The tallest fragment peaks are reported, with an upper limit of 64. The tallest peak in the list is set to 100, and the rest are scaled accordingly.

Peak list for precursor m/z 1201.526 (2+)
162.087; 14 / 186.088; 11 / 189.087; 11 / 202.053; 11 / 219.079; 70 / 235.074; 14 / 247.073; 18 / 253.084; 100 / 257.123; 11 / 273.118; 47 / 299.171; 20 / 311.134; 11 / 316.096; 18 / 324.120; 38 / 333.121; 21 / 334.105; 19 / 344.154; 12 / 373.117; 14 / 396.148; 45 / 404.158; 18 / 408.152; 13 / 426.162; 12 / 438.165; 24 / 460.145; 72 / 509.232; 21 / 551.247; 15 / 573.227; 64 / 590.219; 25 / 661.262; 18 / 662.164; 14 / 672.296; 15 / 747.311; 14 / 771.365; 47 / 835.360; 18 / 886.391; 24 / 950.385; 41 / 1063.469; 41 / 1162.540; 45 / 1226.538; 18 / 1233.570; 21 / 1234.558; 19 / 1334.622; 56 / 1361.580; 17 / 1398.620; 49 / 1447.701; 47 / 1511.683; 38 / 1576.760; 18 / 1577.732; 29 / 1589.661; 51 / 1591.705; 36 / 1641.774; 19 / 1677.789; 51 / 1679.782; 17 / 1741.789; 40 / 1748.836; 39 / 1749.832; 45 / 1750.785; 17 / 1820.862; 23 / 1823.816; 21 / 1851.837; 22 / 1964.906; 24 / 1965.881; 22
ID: DMSGQAATELTAYLDYVINAM(+15.99)S + a sodium ion in place of a proton (+21.982 Da) (site open) 0.90
Explained peaks: 253.084 -> y2+, 324.120 -> y3+, 438.165 -> y4+, 551.247 -> y5+, 950.385 -> y8+, 1063.469 -> y9+, 1226.538 -> y10+, 1398.620 -> y12+, 1511.683 -> y13+, 1741.789 -> y15+, 247.073 -> b2+, 334.105 -> b3+, 590.219 -> b6+, 661.262 -> b7+, 1589.661 -> b15+, 1964.906 -> b18+, 189.087 -> y2-CH4SO+, 235.074 -> y2-H2O+, 886.391 -> y8-CH4SO+, 1162.540 -> y10-CH4SO+, 1233.570 -> y11-CH4SO+, 1334.622 -> y12-CH4SO+, 1447.701 -> y13-CH4SO+, 1677.789 -> y15-CH4SO+, 1748.836 -> y16-CH4SO+, 316.096 -> b3-H2O+, 373.117 -> b4-H2O+, 219.079 -> a2+, 257.123 -> internal GQA, 273.118 -> internal SGQ, 299.171 -> internal INA, 333.121 -> internal NAM(+15.99), 344.154 -> internal SGQA, 404.158 -> internal MSGQ, 1749.832 -> y16-CH4SO+ 13C

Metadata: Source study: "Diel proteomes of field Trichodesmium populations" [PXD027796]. Experimental condition: organism: Trichodesmium; material: colonies of mixed morphology; setting: open ocean surface, subtropical Atlantic; extract: SDS protein extract, tryptic digest. The peptides result from digestion with trypsin. The mass spectrometer was Q Exactive HF.